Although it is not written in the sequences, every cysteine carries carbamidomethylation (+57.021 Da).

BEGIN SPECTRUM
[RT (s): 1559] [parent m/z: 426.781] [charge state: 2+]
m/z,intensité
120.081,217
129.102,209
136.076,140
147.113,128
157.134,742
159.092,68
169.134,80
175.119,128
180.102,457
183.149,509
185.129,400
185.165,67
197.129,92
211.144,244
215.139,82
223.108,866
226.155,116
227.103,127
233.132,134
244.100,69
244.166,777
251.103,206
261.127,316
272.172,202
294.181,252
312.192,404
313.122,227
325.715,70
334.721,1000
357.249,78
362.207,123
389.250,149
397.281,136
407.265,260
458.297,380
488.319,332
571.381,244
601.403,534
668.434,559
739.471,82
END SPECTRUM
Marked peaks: 129.102 y1-H2O | 147.113 y1 | 157.134 a2 | 185.129 b2 | 226.155 y2-H2O | 244.166 y2 | 294.181 internal PIT-H2O | 312.192 internal PIT | 325.715 y6-H2O^2 | 334.721 y6^2 | 357.249 y3 | 458.297 y4 | 571.381 y5 | 668.434 y6 | 739.471 y7
Ranking:
#1 IAPITIPK - confident, 99%
Modifications: none; Chemical formula: C41H73N9O10; Monoisotopic mass: 851.5480 Da; Explained intensity: 49%; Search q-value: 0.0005; Neutral mass: 851.547 Da

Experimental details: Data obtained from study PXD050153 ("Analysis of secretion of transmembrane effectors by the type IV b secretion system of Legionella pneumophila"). Source organism: Legionella pneumophila. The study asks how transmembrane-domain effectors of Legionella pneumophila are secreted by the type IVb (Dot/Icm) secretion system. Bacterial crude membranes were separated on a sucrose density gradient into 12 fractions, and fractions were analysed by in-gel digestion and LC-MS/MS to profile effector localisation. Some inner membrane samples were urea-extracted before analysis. Digested with trypsin. Note that the data were acquired on Q Exactive with HCD fragmentation.